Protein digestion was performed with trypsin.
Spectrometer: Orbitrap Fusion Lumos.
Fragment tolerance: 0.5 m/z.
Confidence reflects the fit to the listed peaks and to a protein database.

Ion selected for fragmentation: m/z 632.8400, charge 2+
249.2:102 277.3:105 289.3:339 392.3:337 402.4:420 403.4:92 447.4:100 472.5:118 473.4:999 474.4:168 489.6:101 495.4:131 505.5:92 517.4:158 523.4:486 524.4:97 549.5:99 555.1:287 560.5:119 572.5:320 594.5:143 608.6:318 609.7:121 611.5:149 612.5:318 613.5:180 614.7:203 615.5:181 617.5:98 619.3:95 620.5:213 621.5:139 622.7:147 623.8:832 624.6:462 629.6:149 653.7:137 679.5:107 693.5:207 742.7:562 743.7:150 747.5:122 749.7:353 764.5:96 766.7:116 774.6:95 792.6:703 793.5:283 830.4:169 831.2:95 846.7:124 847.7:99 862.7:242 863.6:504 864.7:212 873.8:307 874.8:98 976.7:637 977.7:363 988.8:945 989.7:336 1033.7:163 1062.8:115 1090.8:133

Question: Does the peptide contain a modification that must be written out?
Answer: The answer is no.

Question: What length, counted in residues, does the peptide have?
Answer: Number of residues: 12.

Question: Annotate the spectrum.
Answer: 289.3 y3 +GGR, 402.4 y4 +L, 473.4 y5 +A, 572.5 y6 +V, 629.6 y7 +G, 742.7 y8 +I, 873.8 y9 +M, 988.8 y10 +D, 277.3 b2 +IY, 392.3 b3 +D, 523.4 b4 +M, 693.5 b6 +IG, 792.6 b7 +V, 863.6 b8 +A, 976.7 b9 +L, 1033.7 b10 +G, 1090.8 b11 +G, 774.6 b7-H2O, 249.2 a2, 495.4 a4, 764.5 a7, 1062.8 a11, 623.8 precursor-H2O 2+, 403.4 y4 iso1, 474.4 y5 iso1, 524.4 b4 iso1, 743.7 y8 iso1, 793.5 b7 iso1, 864.7 b8 iso1, 874.8 y9 iso1, 977.7 b9 iso1, 989.7 y10 iso1

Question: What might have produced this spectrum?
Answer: IYDMIGVALGGR [99%]